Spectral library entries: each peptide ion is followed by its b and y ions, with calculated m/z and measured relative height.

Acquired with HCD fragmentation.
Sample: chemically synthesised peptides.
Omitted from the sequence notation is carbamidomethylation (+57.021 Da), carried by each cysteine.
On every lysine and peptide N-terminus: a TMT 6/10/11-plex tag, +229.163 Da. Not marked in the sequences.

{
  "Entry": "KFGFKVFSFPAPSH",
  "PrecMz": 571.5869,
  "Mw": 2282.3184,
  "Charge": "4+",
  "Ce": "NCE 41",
  "ions": [[156.077, 100, "y1"], [243.109, 19, "y2"], [294.218, 4, "b1 2+"], [340.162, 26, "y3"], [367.752, 2, "b2 2+"], [396.263, 3, "b3 2+"], [411.199, 3, "y4"], [432.620, 11, "b5 3+"], [465.642, 21, "b6 3+"], [469.797, 2, "b4 2+"], [508.251, 4, "y5"], [514.665, 34, "b7 3+"], [543.676, 79, "b8 3+"], [592.699, 62, "b9 3+"], [625.050, 6, "b10 3+"], [648.426, 10, "b5 2+"], [648.729, 12, "b11 3+"], [697.960, 8, "b6 2+"], [710.090, 1, "b13 3+"], [771.494, 14, "b7 2+"], [815.010, 31, "b8 2+"], [888.544, 14, "b9 2+"], [938.586, 1, "b4"], [972.589, 2, "b11 2+"]]
}

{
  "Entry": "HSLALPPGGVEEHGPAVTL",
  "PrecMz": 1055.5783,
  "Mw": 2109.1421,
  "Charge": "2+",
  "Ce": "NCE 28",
  "ions": [[367.229, 13, "b1"], [454.261, 7, "b2"], [500.308, 6, "y5"], [557.329, 8, "y6"], [567.345, 13, "b3"], [638.382, 34, "b4"], [694.388, 12, "y7"], [708.888, 3, "b12 2+"], [751.466, 100, "b5"], [777.417, 15, "b13 2+"], [805.928, 26, "b14 2+"], [823.431, 5, "y8"], [848.519, 6, "b6"], [889.973, 34, "b16 2+"], [939.507, 67, "b17 2+"], [990.031, 12, "b18 2+"], [1165.585, 7, "y12"], [1262.638, 5, "y13"], [1287.726, 5, "b11"], [1359.690, 62, "y14"], [1416.768, 9, "b12"], [1472.774, 8, "y15"], [1553.827, 10, "b13"]]
}

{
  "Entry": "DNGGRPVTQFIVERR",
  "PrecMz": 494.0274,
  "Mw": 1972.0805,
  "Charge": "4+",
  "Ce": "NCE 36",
  "ions": [[166.114, 62, "y2 2+"], [175.119, 81, "y1"], [280.169, 12, "y4 2+"], [331.220, 12, "y2"], [345.197, 38, "b1"], [365.196, 50, "b5 2+"], [410.245, 6, "y6 2+"], [415.575, 6, "y10 3+"], [459.240, 12, "b2"], [460.263, 12, "y3"], [463.256, 19, "b7 2+"], [513.780, 31, "b8 2+"], [516.262, 6, "b3"], [524.799, 25, "y8 2+"], [543.638, 50, "y14 3+"], [559.331, 31, "y4"], [573.283, 25, "b4"], [574.333, 19, "y9 2+"], [577.809, 100, "b9 2+"], [600.330, 19, "b14 3+"], [622.859, 100, "y10 2+"], [651.344, 56, "b10 2+"], [672.415, 12, "y5"], [707.886, 19, "b11 2+"], [757.420, 12, "b12 2+"], [757.931, 6, "y13 2+"], [821.941, 19, "b13 2+"]]
}

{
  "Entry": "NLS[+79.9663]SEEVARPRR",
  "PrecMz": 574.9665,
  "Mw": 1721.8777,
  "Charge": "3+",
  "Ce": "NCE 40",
  "ions": [[175.119, 100, "y1"], [331.220, 2, "y2"], [344.213, 17, "b1"], [377.743, 9, "y6 2+"], [428.273, 5, "y3"], [442.265, 9, "y7 2+"], [457.297, 9, "b2"], [550.302, 4, "y9 2+"]]
}

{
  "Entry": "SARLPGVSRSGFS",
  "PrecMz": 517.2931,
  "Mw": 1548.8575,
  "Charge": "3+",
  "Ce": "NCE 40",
  "ions": [[106.050, 18, "y1"], [253.118, 12, "y2"], [272.674, 100, "b3 2+"], [317.202, 15, "b1"], [329.216, 4, "b4 2+"], [370.190, 2, "y7 2+"], [388.239, 34, "b2"], [406.253, 11, "b6 2+"], [447.227, 26, "y9 2+"], [455.787, 16, "b7 2+"], [499.303, 29, "b8 2+"], [544.340, 9, "b3"], [553.273, 7, "y5"], [581.820, 2, "y11 2+"], [617.339, 9, "y12 2+"], [640.305, 26, "y6"], [649.381, 3, "b11 2+"], [739.373, 13, "y7"], [796.395, 49, "y8"], [893.448, 74, "y9"], [1006.532, 11, "y10"]]
}

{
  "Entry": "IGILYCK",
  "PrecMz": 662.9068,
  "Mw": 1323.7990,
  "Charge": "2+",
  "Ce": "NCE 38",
  "ions": [[343.254, 81, "b1"], [376.276, 63, "y1"], [400.276, 78, "b2"], [513.360, 100, "b3"], [536.306, 73, "y2"], [626.444, 70, "b4"], [699.370, 84, "y3"], [789.507, 27, "b5"], [812.454, 66, "y4"], [925.538, 13, "y5"], [949.538, 7, "b6"], [982.559, 77, "y6"]]
}

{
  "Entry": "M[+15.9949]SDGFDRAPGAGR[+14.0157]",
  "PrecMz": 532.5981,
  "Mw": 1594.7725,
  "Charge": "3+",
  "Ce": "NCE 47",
  "ions": [[189.135, 44, "y1"], [236.137, 15, "y5 2+"], [246.156, 6, "y2"], [317.193, 6, "y3"], [349.706, 66, "y7 2+"], [374.215, 30, "y4"], [377.206, 5, "b1"], [407.220, 6, "y8 2+"], [471.267, 100, "y5"], [480.754, 4, "y9 2+"], [509.265, 93, "y10 2+"], [542.305, 45, "y6"], [566.778, 27, "y11 2+"], [579.265, 3, "b3"], [610.294, 18, "y12 2+"], [636.286, 6, "b4"]]
}

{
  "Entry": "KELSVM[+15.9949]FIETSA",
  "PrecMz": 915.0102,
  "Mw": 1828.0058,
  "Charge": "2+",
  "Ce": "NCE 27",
  "ions": [[177.087, 3, "y2"], [278.135, 5, "y3"], [407.177, 3, "y4"], [520.261, 2, "y5"], [581.849, 17, "b6 2+"], [587.428, 2, "b1"], [655.383, 49, "b7 2+"], [667.330, 1, "y6"], [711.925, 66, "b8 2+"], [716.471, 2, "b2"], [776.446, 100, "b9 2+"], [826.970, 55, "b10 2+"], [870.486, 21, "b11 2+"], [916.587, 3, "b4"], [1015.655, 7, "b5"], [1162.691, 4, "b6"], [1309.759, 4, "b7"], [1422.843, 4, "b8"], [1551.886, 2, "b9"]]
}

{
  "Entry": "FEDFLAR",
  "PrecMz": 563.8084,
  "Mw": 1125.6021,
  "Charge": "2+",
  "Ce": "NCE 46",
  "ions": [[175.119, 53, "y1"], [246.156, 8, "y2"], [359.240, 4, "y3"], [377.239, 11, "b1"], [506.309, 36, "y4"], [621.308, 100, "b3"], [750.378, 3, "y6"], [768.377, 18, "b4"], [881.461, 2, "b5"]]
}